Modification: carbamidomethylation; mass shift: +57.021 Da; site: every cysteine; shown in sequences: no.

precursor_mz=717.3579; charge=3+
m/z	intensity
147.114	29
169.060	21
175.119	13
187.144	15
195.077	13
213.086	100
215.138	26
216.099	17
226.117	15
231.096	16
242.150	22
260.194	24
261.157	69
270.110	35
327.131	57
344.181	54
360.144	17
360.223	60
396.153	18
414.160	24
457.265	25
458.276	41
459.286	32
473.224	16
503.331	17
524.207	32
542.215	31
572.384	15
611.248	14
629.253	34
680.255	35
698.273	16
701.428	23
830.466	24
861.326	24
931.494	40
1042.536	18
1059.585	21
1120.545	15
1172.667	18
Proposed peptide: TQ[Ammonia-loss]GGSQSSYVLQTEELVVNK
Probability: 75%
Other contenders: none found
Precursor neutral mass: 2149.052 Da
Matched peaks: 147.11 (y1) | 261.16 (y2) | 360.22 (y3) | 459.29 (y4) | 572.38 (y5) | 701.43 (y6) | 830.47 (y7) | 931.49 (y8) | 1059.59 (y9) | 1172.67 (y10) | 213.09 (b2) | 270.11 (b3) | 327.13 (b4) | 414.16 (b5) | 542.22 (b6) | 629.25 (b7) | 1042.54 (y9-NH3) | 195.08 (b2-H2O) | 396.15 (b5-H2O) | 524.21 (b6-H2O) | 611.25 (b7-H2O) | 698.27 (b8-H2O) | 861.33 (b9-H2O) | 169.06 (int. Q[Ammonia-loss]G) | 216.10 (int. SQ) | 231.10 (int. TE) | 242.15 (int. LQ) | 360.14 (int. TEE) | 473.22 (int. TEEL)

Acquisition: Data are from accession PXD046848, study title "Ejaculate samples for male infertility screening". Source organism: Homo sapiens. The peptides come from proteins digested with trypsin. Spectrometer: Q Exactive HF.